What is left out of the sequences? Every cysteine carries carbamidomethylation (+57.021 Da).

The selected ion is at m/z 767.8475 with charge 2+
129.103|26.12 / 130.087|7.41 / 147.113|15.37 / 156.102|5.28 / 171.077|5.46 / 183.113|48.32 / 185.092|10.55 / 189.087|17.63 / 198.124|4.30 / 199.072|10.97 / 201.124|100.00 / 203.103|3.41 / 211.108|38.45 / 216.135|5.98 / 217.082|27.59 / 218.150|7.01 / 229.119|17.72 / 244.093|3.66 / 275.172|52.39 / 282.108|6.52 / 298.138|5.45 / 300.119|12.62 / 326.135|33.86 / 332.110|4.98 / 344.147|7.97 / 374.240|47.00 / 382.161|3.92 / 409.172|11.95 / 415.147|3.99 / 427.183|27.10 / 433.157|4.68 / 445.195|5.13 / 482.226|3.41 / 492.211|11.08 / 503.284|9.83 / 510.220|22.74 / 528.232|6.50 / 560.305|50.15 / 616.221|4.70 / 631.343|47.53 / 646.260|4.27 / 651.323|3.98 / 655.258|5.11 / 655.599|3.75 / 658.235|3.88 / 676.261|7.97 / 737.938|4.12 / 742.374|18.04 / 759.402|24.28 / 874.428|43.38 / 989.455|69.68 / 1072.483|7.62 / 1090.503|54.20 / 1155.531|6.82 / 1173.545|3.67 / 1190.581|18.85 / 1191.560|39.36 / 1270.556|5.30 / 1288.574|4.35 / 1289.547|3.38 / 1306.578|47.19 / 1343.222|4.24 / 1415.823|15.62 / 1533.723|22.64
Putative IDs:
- EVDTTDDQAGEVGAK, probability 0.99
Formula: C61H99N17O29 | Calculated mass: 1533.6795 Da | Error: +0.6 ppm | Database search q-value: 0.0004 | Protein: Nitrite reductase [NAD(P)H] (SMACR_03842, A0A8S9A529) | Protein positions: 50-64 | Observed mass: 1533.680 Da
Assigned peaks:
m/z 201.124: a2
m/z 989.455: y10
m/z 1090.503: y11
m/z 275.172: y3
m/z 560.305: y6
m/z 631.343: y7
m/z 1306.578: y13
m/z 374.240: y4
m/z 874.428: y9
m/z 1191.560: y12
m/z 211.108: b2-H2O
m/z 326.135: b3-H2O
m/z 217.082: internal-DT
m/z 427.183: b4-H2O
m/z 129.103: y1-H2O
m/z 759.402: y8
m/z 742.374: y8-NH3
m/z 229.119: b2
m/z 189.087: internal-DT-CO
m/z 147.113: y1
m/z 199.072: internal-DT-H2O
m/z 185.092: internal-TT-H2O
m/z 503.284: y5
m/z 344.147: b3
m/z 130.087: y1-NH3
m/z 218.150: y2
m/z 528.232: b5-H2O
m/z 445.195: b4
m/z 332.110: internal-TDD
m/z 433.157: internal-DTTD
m/z 1288.574: y13-H2O
m/z 1173.545: y12-H2O
m/z 244.093: internal-DQ
m/z 203.103: internal-TT
m/z 1289.547: y13-NH3

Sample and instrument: Organism: Sordaria macrospora. Recorded for this sample: material: mycelium; medium: Sordaria Westergaard's medium with 50 nM biotin and 40 mg/L arginine; time: 4 days growth; treatment: biotin boost 10 µM, 30 min; extract: biotin affinity purification (Strep-Tactin). Proteolysis: trypsin. The instrument in this experiment was Q Exactive HF. Multiply charged fragments may be listed at their singly charged m/z, since the data were charge-deconvoluted.